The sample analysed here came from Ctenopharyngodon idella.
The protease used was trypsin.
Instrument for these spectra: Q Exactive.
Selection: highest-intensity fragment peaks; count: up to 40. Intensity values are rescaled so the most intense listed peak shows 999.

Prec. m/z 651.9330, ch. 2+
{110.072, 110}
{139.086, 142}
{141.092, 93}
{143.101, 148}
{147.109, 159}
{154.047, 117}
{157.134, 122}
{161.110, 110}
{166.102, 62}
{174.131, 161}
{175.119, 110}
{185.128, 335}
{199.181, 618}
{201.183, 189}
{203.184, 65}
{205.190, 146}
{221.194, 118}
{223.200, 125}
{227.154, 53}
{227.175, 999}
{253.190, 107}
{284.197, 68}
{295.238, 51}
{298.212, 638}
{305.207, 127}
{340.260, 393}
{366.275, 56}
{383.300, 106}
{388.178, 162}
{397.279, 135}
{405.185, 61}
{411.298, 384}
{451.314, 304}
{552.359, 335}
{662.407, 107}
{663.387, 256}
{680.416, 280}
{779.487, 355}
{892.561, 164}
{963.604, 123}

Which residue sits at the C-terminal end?
K (lysine).

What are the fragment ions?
{"451.314": "y1", "552.359": "y2", "680.416": "y3", "779.487": "y4", "892.561": "y5", "963.604": "y6", "227.175": "b2", "340.260": "b3", "411.298": "b4", "662.407": "y3-H2O", "663.387": "y3-NH3", "199.181": "a2", "383.300": "a4", "157.134": "LA-CO internal", "185.128": "LA internal", "298.212": "LLA internal", "397.279": "LALV internal"}

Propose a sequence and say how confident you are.
LLLALVQTK[iTRAQ8plex]
Estimated confidence: firm